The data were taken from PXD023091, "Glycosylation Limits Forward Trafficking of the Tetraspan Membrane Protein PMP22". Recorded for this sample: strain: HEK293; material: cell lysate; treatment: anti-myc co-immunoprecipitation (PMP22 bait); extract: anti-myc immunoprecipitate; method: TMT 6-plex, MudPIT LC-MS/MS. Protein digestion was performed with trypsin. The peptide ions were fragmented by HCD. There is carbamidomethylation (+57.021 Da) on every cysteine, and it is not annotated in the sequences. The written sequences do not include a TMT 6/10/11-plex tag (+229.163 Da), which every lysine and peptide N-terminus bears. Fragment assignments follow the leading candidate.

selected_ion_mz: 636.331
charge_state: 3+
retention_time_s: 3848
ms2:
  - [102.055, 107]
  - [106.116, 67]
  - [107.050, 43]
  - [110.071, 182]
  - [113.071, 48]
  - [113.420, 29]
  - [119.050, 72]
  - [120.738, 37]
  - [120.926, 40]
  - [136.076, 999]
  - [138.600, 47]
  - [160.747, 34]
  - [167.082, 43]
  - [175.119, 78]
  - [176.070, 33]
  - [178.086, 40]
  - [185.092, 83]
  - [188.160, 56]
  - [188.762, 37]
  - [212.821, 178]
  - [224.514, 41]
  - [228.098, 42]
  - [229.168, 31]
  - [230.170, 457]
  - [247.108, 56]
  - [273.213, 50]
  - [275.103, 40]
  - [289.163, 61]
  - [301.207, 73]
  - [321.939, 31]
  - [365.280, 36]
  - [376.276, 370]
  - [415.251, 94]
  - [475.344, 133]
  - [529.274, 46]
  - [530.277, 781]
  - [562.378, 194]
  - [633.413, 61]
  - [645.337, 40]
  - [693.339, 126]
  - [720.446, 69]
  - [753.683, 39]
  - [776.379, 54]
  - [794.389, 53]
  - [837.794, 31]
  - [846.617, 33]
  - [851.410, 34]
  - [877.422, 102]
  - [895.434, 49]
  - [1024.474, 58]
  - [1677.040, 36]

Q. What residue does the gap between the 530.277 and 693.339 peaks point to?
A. Between the peaks lies a gap of 163.062, matching tyrosine (Y), for which the residue mass is 163.063.

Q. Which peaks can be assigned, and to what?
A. {"102.055": "E immonium", "136.076": "Y immonium", "230.170": "tag ion", "273.213": "a1", "301.207": "b1", "376.276": "y1", "415.251": "b2", "475.344": "y2", "530.277": "b3", "562.378": "y3", "633.413": "y4", "693.339": "b4", "720.446": "y5", "776.379": "b5-H2O", "794.389": "b5", "877.422": "b6-H2O", "895.434": "b6", "1024.474": "b7"}

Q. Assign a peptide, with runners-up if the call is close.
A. {"ANDYTTEYSASVK": 0.99}

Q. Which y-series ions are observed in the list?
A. y1, y2, y3, y4 and y5.

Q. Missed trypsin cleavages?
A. No missed sites.

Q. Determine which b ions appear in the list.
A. b1, b2, b3, b4, b5, b6 and b7.